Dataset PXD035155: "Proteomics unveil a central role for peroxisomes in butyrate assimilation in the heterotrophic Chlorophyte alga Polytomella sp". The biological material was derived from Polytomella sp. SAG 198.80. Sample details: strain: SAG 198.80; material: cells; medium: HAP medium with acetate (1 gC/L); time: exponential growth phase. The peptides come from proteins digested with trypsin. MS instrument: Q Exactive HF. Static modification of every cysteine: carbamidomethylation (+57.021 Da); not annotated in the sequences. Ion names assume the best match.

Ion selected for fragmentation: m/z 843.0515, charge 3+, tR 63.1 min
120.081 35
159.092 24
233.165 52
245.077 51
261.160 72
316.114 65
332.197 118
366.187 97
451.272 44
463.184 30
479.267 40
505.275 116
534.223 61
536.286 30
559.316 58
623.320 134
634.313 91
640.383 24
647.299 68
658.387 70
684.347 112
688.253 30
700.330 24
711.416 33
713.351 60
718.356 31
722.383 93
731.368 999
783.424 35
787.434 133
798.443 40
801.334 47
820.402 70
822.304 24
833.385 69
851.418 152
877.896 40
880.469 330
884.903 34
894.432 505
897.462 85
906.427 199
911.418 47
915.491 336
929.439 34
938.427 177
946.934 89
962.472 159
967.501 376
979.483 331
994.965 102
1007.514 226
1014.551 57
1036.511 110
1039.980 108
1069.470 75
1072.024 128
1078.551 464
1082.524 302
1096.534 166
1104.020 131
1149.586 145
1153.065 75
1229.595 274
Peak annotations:
  505.275 y5
  634.313 y6
  731.368 y7
  366.187 y7++
  894.432 y8
  1007.514 y9
  1078.551 y10
  1149.586 y11
  245.077 b2
  316.114 b3
  463.184 b4
  534.223 b5
  647.299 b6
  833.385 b7
  713.351 y7-H2O
  332.197 int FAL
  120.081 imm(F)
  159.092 imm(W)
Interpretation: DEAFALWDEDWAALYPEGSVSR, probability 99%
Elemental formula: C115H159N27O38 | Mass error: -0.5 ppm | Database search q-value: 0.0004